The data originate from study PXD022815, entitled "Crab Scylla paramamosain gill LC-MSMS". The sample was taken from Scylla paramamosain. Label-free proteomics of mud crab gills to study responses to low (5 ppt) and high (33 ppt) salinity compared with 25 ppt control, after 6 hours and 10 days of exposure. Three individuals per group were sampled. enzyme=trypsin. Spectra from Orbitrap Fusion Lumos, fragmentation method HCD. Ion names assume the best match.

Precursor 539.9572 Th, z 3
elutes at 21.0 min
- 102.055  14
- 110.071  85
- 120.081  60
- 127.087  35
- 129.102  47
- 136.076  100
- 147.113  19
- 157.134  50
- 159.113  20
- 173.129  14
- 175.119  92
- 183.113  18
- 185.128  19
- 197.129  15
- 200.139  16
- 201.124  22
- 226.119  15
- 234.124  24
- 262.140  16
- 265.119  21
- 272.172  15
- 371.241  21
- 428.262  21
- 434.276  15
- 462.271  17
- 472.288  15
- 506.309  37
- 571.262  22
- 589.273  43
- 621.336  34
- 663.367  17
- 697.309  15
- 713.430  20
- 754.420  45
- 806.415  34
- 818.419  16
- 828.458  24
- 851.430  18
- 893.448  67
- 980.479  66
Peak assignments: y1+ at 175.119, y3+ at 371.241, y4+ at 472.288, y6+ at 713.430, y7+ at 828.458, b2+ at 185.128, a2+ at 157.134, immonium E at 102.055, immonium Y at 136.076
First choice: AIAEYNKDQLTPVR [90%]
Share of listed intensity explained: 28% | Bonds covered: 6 of 13 | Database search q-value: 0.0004 | Protein match: F-actin-capping protein subunit alpha (O3P69_001725, A0AAW0V3D4) | Position in protein: 54-67 | Residues the ladder does not order: A1-I2, A3-K7, Q9-L10, P12-V13